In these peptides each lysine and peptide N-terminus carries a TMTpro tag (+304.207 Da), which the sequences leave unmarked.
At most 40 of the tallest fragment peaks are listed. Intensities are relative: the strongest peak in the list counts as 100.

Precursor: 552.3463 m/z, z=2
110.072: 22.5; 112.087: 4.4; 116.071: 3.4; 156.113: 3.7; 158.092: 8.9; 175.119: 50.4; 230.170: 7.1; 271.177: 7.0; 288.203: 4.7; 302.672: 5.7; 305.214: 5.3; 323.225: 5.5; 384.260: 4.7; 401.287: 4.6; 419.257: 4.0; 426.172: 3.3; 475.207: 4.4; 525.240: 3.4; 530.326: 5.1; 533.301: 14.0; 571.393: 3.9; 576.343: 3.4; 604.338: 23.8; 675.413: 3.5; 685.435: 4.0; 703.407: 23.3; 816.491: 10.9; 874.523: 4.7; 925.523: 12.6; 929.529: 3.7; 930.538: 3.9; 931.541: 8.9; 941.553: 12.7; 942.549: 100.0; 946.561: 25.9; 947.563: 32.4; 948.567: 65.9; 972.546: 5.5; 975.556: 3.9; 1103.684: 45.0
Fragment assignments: 175.119 (y1 +R) | 288.203 (y2 +L) | 401.287 (y3 +L) | 571.393 (y5 +AV) | 685.435 (y6 +N) | 419.257 (b1 +N) | 533.301 (b2 +N) | 604.338 (b3 +A) | 703.407 (b4 +V) | 816.491 (b5 +L) | 158.092 (y1-NH3) | 271.177 (y2-NH3) | 384.260 (y3-NH3) | 576.343 (a3) | 675.413 (a4) | 1103.684 (parent) | 112.087 (R-NH3 immonium) | 305.214 (cleaved tag)
Interpretation: NNAVLLR
Assignment confidence: confident
Other possibilities: n/a
PTMs: only the fixed ones | Chemical formula: C42[13C]7H87N13[15N]2O13 | Precursor error: -0.3 ppm | Explained intensity: 40% | Bonds covered: 6 of 6 | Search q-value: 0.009 | Source protein: Enoyl-CoA delta isomerase 2 (ECI2, O75521) | Organism: Homo sapiens | Measured neutral mass: 1102.678 Da

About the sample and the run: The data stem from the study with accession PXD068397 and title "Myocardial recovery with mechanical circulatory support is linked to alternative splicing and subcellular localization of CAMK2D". The biological source of the sample is Homo sapiens. Digestion enzyme: trypsin. Tandem mass spectra were obtained on Q Exactive HF-X. Where isotope peaks gave a fragment's charge, it was converted to its singly charged m/z.